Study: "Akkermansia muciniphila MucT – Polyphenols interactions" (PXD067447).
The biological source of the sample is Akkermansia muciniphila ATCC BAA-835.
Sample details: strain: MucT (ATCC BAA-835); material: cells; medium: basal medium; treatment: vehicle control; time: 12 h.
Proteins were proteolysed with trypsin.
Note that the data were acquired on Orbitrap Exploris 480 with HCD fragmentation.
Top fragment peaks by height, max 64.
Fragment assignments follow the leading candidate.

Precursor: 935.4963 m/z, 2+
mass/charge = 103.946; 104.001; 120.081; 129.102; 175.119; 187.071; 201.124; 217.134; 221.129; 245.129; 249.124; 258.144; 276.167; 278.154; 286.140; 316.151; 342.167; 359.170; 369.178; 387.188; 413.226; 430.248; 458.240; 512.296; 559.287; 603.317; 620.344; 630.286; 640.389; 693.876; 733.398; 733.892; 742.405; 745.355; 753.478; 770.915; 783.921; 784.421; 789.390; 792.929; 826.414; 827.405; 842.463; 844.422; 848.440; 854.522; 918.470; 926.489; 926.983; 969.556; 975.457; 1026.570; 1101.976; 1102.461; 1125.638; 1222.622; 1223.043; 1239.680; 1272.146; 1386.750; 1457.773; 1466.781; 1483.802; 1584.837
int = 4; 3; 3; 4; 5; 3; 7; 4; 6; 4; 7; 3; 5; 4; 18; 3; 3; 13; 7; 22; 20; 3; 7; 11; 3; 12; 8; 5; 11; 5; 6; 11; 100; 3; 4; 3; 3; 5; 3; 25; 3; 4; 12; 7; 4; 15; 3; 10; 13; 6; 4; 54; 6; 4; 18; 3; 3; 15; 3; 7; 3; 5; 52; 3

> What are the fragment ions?
175.119: y1, 276.167: y2, 413.226: y3, 512.296: y4, 640.389: y5, 753.478: y6, 854.522: y7, 969.556: y8, 1026.570: y9, 1125.638: y10, 1239.680: y11, 620.344: y11++, 1386.750: y12, 693.876: y12++, 1483.802: y13, 742.405: y13++, 1584.837: y14, 792.929: y14++, 842.463: y15++, 187.071: b2, 286.140: b3, 387.188: b4, 745.355: b7, 844.422: b8, 1457.773: b14, 848.440: b16++, 1466.781: y13-NH3, 733.398: y13-H2O++, 733.892: y13-NH3++, 783.921: y14-H2O++, 784.421: y14-NH3++, 369.178: b4-H2O, 826.414: b8-H2O, 258.144: a3, 926.489: p-H2O++, 926.983: p-NH3++, 201.124: VT internal, 217.134: PF-CO internal, 245.129: PF internal, 316.151: DVT internal, 359.170: PFN internal, 458.240: PFNV internal, 630.286: PFNVGD internal, 120.081: imm F

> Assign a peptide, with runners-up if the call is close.
ADVTPFNVGDTIKVHTR
Posterior probability: 99%

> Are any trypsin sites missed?
Total missed: 1 (after K13).

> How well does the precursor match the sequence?
Since the calculated m/z is 935.4945, the error works out to +1.9 ppm.